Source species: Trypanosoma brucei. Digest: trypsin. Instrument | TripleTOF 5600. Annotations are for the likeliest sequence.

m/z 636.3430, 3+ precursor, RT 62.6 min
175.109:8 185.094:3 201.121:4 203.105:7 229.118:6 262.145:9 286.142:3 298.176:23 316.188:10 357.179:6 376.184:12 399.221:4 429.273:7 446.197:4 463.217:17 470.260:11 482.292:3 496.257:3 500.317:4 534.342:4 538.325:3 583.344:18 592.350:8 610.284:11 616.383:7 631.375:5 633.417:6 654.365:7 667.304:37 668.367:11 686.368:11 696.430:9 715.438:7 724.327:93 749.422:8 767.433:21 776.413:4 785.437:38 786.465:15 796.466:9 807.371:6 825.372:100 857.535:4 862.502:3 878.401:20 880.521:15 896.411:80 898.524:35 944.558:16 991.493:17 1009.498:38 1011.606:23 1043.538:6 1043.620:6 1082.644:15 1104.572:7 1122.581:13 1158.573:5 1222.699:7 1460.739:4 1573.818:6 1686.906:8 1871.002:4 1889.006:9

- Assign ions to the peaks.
  825.372 (y(8)); 724.327 (y(7)); 896.411 (y(9)); 785.437 (b(8)); 1009.498 (y(10)); 667.304 (y(6)); 898.524 (b(9)); 298.176 (b(3)-H2O); 1011.606 (b(10)); 767.433 (b(8)-H2O); 878.401 (y(9)-H2O); 463.217 (y(4)); 991.493 (y(10)-H2O); 880.521 (b(9)-H2O); 1082.644 (b(11)); 1122.581 (y(11)); 376.184 (y(3)); 610.284 (y(5)); 668.367 (b(7)-H2O); 686.368 (b(7)); 316.188 (b(3)); 262.145 (y(2)); 1686.906 (y(17)-H2O); 175.109 (a(2)); 203.105 (b(2)); 1104.572 (y(11)-H2O); 429.273 (b(4)); 1222.699 (b(13)-H2O); 357.179 (int(ADAV)); 1573.818 (y(16)-H2O); 807.371 (y(8)-H2O); 399.221 (int(DAVI)); 1460.739 (y(15)-H2O); 500.317 (b(5)); 446.197 (y(4)-NH3); 482.292 (b(5)-H2O); 185.094 (b(2)-H2O); 286.142 (int(DAV))

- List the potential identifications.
  TTILADAVILATGGFSNDK, probability 99%